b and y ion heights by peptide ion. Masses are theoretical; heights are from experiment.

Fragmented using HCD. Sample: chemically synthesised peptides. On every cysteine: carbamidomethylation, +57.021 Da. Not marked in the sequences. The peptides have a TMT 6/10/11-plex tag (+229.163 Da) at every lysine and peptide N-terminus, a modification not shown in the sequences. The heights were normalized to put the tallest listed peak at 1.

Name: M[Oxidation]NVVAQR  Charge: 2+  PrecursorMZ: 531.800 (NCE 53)
* 175.1190 1.00 <y1>
* 303.1775 0.09 <y2>
* 374.2146 0.13 <y3>
* 377.2056 0.07 <b1>
* 473.2831 0.13 <y4>
* 491.2485 0.14 <b2>
* 572.3515 0.05 <y5>
* 590.3170 0.05 <b3>
* 686.3944 0.16 <y6>

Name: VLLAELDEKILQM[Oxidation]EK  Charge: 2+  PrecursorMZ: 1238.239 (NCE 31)
* 329.2386 0.56 <b1>
* 376.2757 0.79 <y1>
* 442.3227 0.56 <b2>
* 505.3183 0.32 <y2>
* 555.4067 0.73 <b3>
* 626.4438 0.59 <b4>
* 652.3537 0.27 <y3>
* 682.4228 0.17 <y7(2+)>
* 746.9441 0.74 <y8(2+)>
* 755.4865 0.70 <b5>
* 780.4123 0.35 <y4>
* 791.9946 0.10 <b10(2+)>
* 804.4576 0.10 <y9(2+)>
* 848.5367 0.12 <b11(2+)>
* 860.9996 0.24 <y10(2+)>
* 868.5705 0.45 <b6>
* 893.4964 0.49 <y5>
* 912.5660 0.17 <b12(2+)>
* 925.5209 0.06 <y11(2+)>
* 961.0394 0.22 <y12(2+)>
* 983.5975 1.00 <b7>
* 986.0837 0.12 <b13(2+)>
* 1006.5804 0.25 <y6>
* 1017.5815 0.13 <y13(2+)>
* 1050.6050 0.22 <b14(2+)>
* 1074.1235 0.30 <y14(2+)>
* 1112.6400 0.29 <b8>
* 1363.8384 0.22 <y7>
* 1469.8979 0.39 <b9>
* 1492.8810 0.39 <y8>
* 1582.9821 0.26 <b10>
* 1607.9078 0.19 <y9>
* 1696.0660 0.31 <b11>
* 1720.9919 0.11 <y10>
* 1824.1246 0.19 <b12>
* 1850.0345 0.10 <y11>
* 1921.0717 0.13 <y12>

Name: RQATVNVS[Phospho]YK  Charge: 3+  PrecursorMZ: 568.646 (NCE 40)
* 193.6393 0.03 <b1(2+)>
* 257.6686 0.06 <b2(2+)>
* 270.1732 0.01 <y2(2+)>
* 293.1871 0.04 <b3(2+)>
* 343.7110 0.29 <b4(2+)>
* 376.2757 0.52 <y1>
* 386.2713 0.09 <b1>
* 393.2452 0.21 <b5(2+)>
* 450.2667 1.00 <b6(2+)>
* 499.8009 0.12 <b7(2+)>
* 514.3299 0.02 <b2>
* 539.3391 0.45 <y2>
* 585.3670 0.03 <b3>
* 686.4147 0.13 <b4>
* 706.3374 0.03 <y3>
* 785.4831 0.10 <b5>
* 899.5260 0.21 <b6>
* 998.5944 0.02 <b7>

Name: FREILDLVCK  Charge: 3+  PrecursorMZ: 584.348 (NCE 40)
* 267.1735 0.03 <b2(2+)>
* 268.6568 0.04 <y2(2+)>
* 318.1910 0.02 <y3(2+)>
* 331.6948 0.07 <b3(2+)>
* 374.7331 0.01 <y4(2+)>
* 376.2757 0.12 <y1>
* 388.2368 0.04 <b4(2+)>
* 444.7789 0.04 <b5(2+)>
* 502.2923 1.00 <b6(2+)>
* 536.3064 0.45 <y2>
* 545.3306 0.01 <y7(2+)>
* 558.8344 0.15 <b7(2+)>
* 608.3686 0.06 <b8(2+)>
* 635.3748 0.14 <y3>
* 688.3839 0.02 <b9(2+)>
* 748.4589 0.15 <y4>
* 775.4664 0.01 <b4>
* 863.4858 0.03 <y5>
* 888.5505 0.01 <b5>
* 1003.5774 0.07 <b6>
* 1116.6615 0.03 <b7>
* 1215.7299 0.01 <b8>

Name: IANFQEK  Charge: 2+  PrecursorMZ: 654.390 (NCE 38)
* 343.2543 1.00 <b1>
* 376.2757 0.71 <y1>
* 414.2914 0.52 <b2>
* 505.3183 0.37 <y2>
* 528.3343 0.47 <b3>
* 633.3769 0.32 <y3>
* 675.4027 0.28 <b4>
* 780.4453 0.25 <y4>
* 803.4613 0.23 <b5>
* 894.4882 0.28 <y5>
* 932.5039 0.20 <b6>
* 965.5254 0.61 <y6>

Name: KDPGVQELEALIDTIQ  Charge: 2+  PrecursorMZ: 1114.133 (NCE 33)
* 147.0764 0.08 <y1>
* 260.1605 0.06 <y2>
* 361.2082 0.01 <y3>
* 476.2351 0.01 <y4>
* 587.4281 0.04 <b1>
* 589.3192 0.01 <y5>
* 663.3951 0.13 <b8(2+)>
* 702.4550 0.34 <b2>
* 727.9164 0.41 <b9(2+)>
* 763.4349 1.00 <b10(2+)>
* 819.9770 0.71 <b11(2+)>
* 876.5190 0.19 <b12(2+)>
* 934.0325 0.31 <b13(2+)>
* 955.5977 0.03 <b5>
* 984.5563 0.09 <b14(2+)>
* 1041.0984 0.01 <b15(2+)>
* 1083.6562 0.02 <b6>
* 1212.6989 0.02 <b7>
* 1325.7830 0.02 <b8>
* 1454.8256 0.03 <b9>
* 1525.8627 0.03 <b10>
* 1638.9467 0.02 <b11>